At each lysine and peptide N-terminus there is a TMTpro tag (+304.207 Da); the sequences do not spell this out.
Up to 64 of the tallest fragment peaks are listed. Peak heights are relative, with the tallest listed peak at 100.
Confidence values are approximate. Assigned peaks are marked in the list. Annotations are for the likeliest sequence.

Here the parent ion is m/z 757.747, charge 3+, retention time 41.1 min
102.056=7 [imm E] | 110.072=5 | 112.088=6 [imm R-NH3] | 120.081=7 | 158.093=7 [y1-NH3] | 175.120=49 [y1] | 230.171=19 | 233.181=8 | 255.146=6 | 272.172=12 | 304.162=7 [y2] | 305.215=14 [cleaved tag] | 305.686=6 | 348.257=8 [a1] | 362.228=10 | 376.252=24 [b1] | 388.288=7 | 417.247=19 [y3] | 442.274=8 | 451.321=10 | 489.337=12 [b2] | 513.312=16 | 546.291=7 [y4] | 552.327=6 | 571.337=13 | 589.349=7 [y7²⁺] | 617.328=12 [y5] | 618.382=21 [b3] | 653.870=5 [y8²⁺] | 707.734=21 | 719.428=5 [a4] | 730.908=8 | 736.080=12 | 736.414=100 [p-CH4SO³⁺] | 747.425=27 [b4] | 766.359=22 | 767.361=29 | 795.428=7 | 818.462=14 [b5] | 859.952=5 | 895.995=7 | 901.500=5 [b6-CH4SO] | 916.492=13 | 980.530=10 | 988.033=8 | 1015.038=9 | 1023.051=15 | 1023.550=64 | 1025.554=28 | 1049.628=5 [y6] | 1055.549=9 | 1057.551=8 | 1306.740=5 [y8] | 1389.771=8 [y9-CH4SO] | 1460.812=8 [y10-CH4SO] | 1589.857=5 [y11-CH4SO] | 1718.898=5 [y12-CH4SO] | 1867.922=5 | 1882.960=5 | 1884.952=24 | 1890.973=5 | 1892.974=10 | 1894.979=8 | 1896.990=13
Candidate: ALEEAM(ox)EQKAELER
Confidence: confident, 99%
Modifications: oxidation on M6 | Molecular formula: C84[13C]14H165N21[15N]4O33S | Explained intensity: 45% | Backbone bonds with an ion: 13 of 13 | Protein match: Myosin-9 (Myh9, Q8VDD5) | Position in protein: 1484-1497 | Species: Mus musculus | Observed mass: 2270.219 Da

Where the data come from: The sample comes from Mus musculus. Sample details: run type: fraction series; material: liver; fraction: 22. Proteins were proteolysed with trypsin. Precursors were fragmented using HCD; instrument: Orbitrap Exploris 480.